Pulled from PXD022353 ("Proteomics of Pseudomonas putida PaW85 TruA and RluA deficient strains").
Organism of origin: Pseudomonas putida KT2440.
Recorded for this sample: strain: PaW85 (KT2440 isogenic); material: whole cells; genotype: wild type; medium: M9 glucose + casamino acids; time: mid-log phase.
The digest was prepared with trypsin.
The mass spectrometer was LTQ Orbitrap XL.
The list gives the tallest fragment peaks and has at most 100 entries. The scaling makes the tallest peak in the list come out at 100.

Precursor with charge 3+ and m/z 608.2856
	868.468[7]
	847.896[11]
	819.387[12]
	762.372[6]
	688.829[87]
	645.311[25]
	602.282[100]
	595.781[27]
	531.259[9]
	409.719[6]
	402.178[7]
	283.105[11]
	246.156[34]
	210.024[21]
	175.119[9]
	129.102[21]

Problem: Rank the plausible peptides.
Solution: QGGGFSVEQDRWTEAR
Assignment confidence: 99%
Next best: none in contention

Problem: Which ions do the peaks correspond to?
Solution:
prec-H2O³⁺: 602.28
y11²⁺: 688.83
y2: 246.16
y9²⁺: 595.78
y10²⁺: 645.31
y14²⁺: 819.39
y15²⁺: 847.90
b4-NH3: 283.11
y8²⁺: 531.26
y1: 175.12
y6²⁺: 409.72
y12²⁺: 762.37

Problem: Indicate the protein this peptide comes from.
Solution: Threonine synthase (thrC, Q88MU7), residues 340 to 355.

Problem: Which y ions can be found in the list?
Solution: y1, y2, y6, y8, y9, y10, y11, y12, y14 and y15.

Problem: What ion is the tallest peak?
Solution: m/z 602.282 is due to prec-H2O³⁺, that is, the whole peptide after loss of water.

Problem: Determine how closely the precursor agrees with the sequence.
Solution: The calculated m/z is 608.2871, so the error is -2.4 ppm.